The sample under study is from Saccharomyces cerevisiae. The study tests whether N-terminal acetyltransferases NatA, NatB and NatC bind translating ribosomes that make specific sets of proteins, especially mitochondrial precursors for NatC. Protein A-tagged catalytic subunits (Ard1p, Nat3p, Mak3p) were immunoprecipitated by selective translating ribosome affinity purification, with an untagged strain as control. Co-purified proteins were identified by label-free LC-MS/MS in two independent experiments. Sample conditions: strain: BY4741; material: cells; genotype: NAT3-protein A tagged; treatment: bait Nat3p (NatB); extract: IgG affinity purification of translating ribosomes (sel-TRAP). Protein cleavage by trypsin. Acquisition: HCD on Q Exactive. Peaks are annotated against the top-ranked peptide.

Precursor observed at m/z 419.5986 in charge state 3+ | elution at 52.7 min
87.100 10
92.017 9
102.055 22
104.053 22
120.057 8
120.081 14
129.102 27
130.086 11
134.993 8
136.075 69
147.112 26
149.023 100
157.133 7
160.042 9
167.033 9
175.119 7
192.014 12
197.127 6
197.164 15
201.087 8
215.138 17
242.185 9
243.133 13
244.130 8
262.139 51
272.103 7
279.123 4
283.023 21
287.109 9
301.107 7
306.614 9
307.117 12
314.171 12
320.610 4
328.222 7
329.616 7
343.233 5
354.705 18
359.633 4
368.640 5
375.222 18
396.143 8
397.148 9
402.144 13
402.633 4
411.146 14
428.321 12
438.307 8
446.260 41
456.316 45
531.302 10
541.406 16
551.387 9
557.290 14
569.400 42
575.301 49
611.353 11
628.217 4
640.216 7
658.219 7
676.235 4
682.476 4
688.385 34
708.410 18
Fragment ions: y1 at 147.112 | y2 at 262.139 | y3 at 375.222 | y4 at 446.260 | y5 at 575.301 | y6 at 688.385 | b2 at 242.185 | b3 at 343.233 | b4 at 456.316 | b5 at 569.400 | y1-H2O at 129.102 | y1-NH3 at 130.086 | y2-H2O at 244.130 | y5-H2O at 557.290 | b4-H2O at 438.307 | b5-H2O at 551.387 | a4 at 428.321 | a5 at 541.406 | int LEA at 314.171 | int LTI at 328.222 | imm E at 102.055
Shortlist: {"KLTIILEALDK": "high"}
Formula: C58H105N13O17; Monoisotopic mass: 1255.7751 Da; Error: -0.9 ppm; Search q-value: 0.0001; Source protein: U3 small nucleolar RNA-associated protein 10 (UTP10, P42945); Residues: 850-860; Precursor neutral mass: 1255.774 Da; Order not shown by the fragments: K1-L2